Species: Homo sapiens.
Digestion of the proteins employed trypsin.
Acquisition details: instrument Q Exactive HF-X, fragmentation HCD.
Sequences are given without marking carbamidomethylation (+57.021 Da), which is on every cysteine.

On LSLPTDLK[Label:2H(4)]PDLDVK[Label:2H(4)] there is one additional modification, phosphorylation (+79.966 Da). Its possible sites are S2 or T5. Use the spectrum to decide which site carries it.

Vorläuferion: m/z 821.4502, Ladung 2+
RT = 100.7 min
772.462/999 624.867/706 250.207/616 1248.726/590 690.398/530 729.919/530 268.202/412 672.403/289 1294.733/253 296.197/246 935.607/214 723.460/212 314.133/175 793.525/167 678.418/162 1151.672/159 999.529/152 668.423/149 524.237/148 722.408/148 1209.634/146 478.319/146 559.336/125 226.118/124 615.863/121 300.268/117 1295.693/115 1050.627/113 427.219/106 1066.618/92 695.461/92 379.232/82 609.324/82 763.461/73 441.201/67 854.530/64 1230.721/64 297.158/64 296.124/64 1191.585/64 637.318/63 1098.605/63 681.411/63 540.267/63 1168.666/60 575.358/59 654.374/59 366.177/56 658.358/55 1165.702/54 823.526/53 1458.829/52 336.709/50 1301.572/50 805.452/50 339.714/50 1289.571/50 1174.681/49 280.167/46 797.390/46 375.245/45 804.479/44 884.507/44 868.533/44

It sits on S2: LS[Phospho]LPTDLK[Label:2H(4)]PDLDVK[Label:2H(4)]. The assignment to S2 agrees with y(11)^2 at 624.867, y(10) at 1151.672 and y(11) at 1248.726, while the assignment to T5 does not.

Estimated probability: 99%
Matched peaks: 772.46 = precursor-H3PO4^2; 624.87 = y(11)^2; 250.21 = y(2); 1248.73 = y(11); 690.40 = y(6); 672.40 = y(12)-H2O^2; 1294.73 = b(12)-H3PO4; 296.20 = b(3)-H3PO4; 935.61 = y(8); 314.13 = PTD internal; 1151.67 = y(10); 722.41 = b(7)-H3PO4; 478.32 = y(4); 559.34 = PTDLK[Label:2H(4)] internal; 615.86 = y(11)-H2O^2; 1050.63 = y(9); 427.22 = LPTD internal; 1066.62 = b(10)-H3PO4; 609.32 = b(6)-H3PO4; 441.20 = PDLD internal; 854.53 = b(8)-H3PO4; 1230.72 = y(11)-H2O; 296.12 = PTD-H2O internal; 681.41 = y(12)^2; 540.27 = PDLDV internal; 366.18 = a(3)